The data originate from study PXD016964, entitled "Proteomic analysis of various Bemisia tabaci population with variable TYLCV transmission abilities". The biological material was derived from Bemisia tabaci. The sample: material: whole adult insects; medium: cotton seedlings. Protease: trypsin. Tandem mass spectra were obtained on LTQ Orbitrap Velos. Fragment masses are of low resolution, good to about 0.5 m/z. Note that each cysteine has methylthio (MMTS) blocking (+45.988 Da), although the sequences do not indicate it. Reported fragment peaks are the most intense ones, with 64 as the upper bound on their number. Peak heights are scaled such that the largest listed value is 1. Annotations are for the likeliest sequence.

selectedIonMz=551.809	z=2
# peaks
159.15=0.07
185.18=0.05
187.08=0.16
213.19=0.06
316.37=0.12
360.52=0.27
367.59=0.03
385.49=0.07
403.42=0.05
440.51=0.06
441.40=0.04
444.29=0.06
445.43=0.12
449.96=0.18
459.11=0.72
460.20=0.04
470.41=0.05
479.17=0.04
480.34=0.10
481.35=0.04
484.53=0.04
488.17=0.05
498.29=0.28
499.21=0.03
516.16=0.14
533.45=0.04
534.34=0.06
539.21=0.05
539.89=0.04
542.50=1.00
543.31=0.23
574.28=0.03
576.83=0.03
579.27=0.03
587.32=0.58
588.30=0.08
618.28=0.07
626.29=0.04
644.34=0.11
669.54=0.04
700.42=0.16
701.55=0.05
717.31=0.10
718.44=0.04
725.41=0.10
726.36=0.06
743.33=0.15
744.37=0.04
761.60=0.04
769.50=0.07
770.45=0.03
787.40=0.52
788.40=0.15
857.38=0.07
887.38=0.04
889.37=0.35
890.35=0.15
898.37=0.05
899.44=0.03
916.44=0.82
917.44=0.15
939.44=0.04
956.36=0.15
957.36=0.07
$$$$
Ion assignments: 459.11: y4, 587.32: y5 +Q, 700.42: y6 +L, 787.40: y7 +S, 916.44: y8 +E, 187.08: b2 +SV, 516.16: b5 +ESL, 644.34: b6 +Q, 743.33: b7 +V, 857.38: b8 +N, 956.36: b9 +V, 769.50: y7-H2O, 898.37: y8-H2O, 498.29: b5-H2O, 626.29: b6-H2O, 725.41: b7-H2O, 939.44: b9-NH3, 159.15: a2, 542.50: p-H2O++, 460.20: y4 13C, 499.21: b5-H2O 13C, 588.30: y5 13C, 701.55: y6 13C, 744.37: b7 13C, 788.40: y7 13C, 917.44: y8 13C, 957.36: b9 13C
Match: SVESLQVNVK [0.99]
PTMs: none
Elemental formula: C47H83N13O17
Calculated mass: 1101.6030 Da
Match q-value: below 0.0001
From protein: 60S ribosomal protein L13 (BEMITA_LOCUS9906, A0A9P0F7L6)
Location: 106-115
Order not shown by the fragments: S1-V2